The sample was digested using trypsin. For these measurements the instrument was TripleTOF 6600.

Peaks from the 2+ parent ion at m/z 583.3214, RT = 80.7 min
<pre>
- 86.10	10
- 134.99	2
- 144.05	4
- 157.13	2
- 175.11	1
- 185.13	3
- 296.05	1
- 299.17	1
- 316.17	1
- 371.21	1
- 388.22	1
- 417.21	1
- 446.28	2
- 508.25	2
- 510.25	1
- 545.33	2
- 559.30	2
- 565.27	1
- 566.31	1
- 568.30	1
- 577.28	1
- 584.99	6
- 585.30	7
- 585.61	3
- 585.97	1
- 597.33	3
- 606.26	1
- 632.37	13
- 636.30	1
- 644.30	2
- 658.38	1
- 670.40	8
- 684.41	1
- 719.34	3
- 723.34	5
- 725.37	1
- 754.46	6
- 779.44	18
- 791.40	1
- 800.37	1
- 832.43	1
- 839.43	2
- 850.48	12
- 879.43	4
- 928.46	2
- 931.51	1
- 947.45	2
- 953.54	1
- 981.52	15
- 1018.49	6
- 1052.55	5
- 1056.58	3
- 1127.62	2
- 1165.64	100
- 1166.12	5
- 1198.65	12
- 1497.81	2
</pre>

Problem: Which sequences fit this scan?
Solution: IAMAFSVASLR - very high, 99%

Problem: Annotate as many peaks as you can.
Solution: y4+ 446.28 | y5+ 545.33 | y6+ 632.37 | y7+ 779.44 | y8+ 850.48 | y9+ 981.52 | y10+ 1052.55 | b2+ 185.13 | b3+ 316.17 | b8+ 791.40 | a2+ 157.13 | p+ 1165.64 | imm L/I 86.10
Probable second peptide in the scan: M[+15.9949]NKSELIDAIAASADIPKAAAGR [z=4] - y7+ 670.40 | b6+ 719.34 | b8+ 947.45 | b9+ 1018.49 | y11+ 1056.58 | y12+ 1127.62 | y13+ 1198.65 | y16+ 1497.81